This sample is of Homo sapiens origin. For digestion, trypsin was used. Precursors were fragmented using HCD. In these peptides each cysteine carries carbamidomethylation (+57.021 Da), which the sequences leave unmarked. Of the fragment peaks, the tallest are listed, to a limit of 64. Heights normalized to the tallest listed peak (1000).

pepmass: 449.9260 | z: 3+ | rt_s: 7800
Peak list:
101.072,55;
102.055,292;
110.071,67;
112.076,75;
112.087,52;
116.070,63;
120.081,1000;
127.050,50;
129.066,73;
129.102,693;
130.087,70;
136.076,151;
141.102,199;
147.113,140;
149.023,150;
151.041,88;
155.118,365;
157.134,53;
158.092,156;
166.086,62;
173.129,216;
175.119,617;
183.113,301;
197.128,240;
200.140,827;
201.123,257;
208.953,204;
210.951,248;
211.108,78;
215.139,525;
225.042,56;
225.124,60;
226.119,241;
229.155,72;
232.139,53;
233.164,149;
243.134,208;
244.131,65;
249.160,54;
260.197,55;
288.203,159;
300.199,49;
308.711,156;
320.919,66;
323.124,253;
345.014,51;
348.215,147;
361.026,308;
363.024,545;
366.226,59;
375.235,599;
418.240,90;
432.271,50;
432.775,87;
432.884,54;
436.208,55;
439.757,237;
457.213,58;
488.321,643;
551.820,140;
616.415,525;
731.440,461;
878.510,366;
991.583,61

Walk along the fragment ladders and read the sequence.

The precursor is at m/z 449.9260, its charge is 3+, and its neutral mass is 1346.756 Da.

y series (read from the C-terminus; start 19.018, water plus a proton):
y1 175.119: +156.101 = R
y2 288.203: +113.084 = L/I
y3 375.235: +87.032 = S
y4 488.321: +113.086 = L/I
y5 616.415: +128.094 = K
y6 731.440: +115.025 = D
y7 878.510: +147.070 = F
y8 991.583: +113.073 = L/I
Between the last y ion and the whole peptide (MH+): 356.18 = an unread stretch

Sequence with mass gaps: [356.18]LFDKLSLR. Leu and Ile weigh the same, so both are written L.

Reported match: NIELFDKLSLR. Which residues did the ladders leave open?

356.18: NIE, 356.170 by calculation
Peptide mass: 1346.756 Da (calculated).

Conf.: 99%
Fragment matches: [(175.119, "y1"), (288.203, "y2"), (375.235, "y3"), (488.321, "y4"), (616.415, "y5"), (308.711, "y5++"), (731.440, "y6"), (366.226, "y6++"), (878.510, "y7"), (439.757, "y7++"), (991.583, "y8"), (158.092, "y1-NH3"), (300.199, "y5-NH3++"), (551.820, "y9-H2O++"), (211.108, "b2-NH3"), (200.140, "a2"), (173.129, "internal-LS-CO"), (183.113, "internal-LS-H2O"), (201.123, "internal-LS"), (215.139, "internal-IE-CO"), (225.124, "internal-IE-H2O"), (243.134, "internal-IE"), (244.131, "internal-DK"), (102.055, "immonium E"), (112.087, "immonium R-NH3"), (120.081, "immonium F")]